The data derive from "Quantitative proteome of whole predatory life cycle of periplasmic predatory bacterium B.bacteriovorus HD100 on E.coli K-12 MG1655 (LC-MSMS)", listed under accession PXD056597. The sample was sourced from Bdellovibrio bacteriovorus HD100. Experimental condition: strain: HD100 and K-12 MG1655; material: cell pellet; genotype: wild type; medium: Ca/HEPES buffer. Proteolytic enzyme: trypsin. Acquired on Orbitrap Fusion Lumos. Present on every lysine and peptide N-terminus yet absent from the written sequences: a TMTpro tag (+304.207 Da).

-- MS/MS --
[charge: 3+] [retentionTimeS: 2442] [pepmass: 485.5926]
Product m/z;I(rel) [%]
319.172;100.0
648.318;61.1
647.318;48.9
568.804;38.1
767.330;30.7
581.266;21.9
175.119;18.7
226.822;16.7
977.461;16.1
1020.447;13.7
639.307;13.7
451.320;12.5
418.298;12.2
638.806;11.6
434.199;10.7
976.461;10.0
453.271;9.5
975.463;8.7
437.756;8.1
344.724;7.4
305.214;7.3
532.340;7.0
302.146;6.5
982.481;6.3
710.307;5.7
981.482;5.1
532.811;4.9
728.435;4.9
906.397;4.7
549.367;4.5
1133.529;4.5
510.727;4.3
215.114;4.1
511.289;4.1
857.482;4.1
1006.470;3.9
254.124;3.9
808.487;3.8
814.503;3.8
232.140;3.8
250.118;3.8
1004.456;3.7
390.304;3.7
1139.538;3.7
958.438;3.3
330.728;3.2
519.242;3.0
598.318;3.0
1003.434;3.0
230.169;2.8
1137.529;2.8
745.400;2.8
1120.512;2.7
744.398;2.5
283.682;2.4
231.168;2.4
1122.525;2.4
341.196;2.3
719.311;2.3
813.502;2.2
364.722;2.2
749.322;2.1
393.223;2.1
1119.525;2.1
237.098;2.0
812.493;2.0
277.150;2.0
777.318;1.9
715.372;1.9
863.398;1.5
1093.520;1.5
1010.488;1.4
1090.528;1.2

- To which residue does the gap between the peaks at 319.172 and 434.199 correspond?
  The residue mass of aspartate (D) is 115.027, which matches the gap of 115.027.

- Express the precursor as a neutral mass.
  It is 1453.756 Da, since (m/z − 1.00728) × 3 gives that value.

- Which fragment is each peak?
  175.12 → y1 +R
232.14 → y2 +G
319.17 → y3 +S
434.20 → y4 +D
581.27 → y5 +F
710.31 → y6 +E
767.33 → y7 +G
519.24 → y9 2+ +NR
418.30 → b1 +L
532.34 → b2 +N
344.72 → b3 2+ +R
437.76 → b5 2+ +GE
511.29 → b6 2+ +F
568.80 → b7 2+ +D
215.11 → y2-NH3
302.15 → y3-NH3
749.32 → y7-H2O
906.40 → y8-NH3
1020.45 → y9-NH3
510.73 → y9-NH3 2+
728.44 → b4-NH3
364.72 → b4-NH3 2+
857.48 → b5-NH3
390.30 → a1
305.21 → tag ion

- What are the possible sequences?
  LNRGEFDSGR [very strong, 99%]

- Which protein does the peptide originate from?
  Methyl-accepting chemotaxis protein (mcpA, Q6MJE7), residues 354 to 363.

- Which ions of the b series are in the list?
  b1, b2, b3, b5, b6 and b7.

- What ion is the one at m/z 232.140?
  The ion at m/z 232.140 is y2, corresponding to the last 2 residues (GR), charge 1+.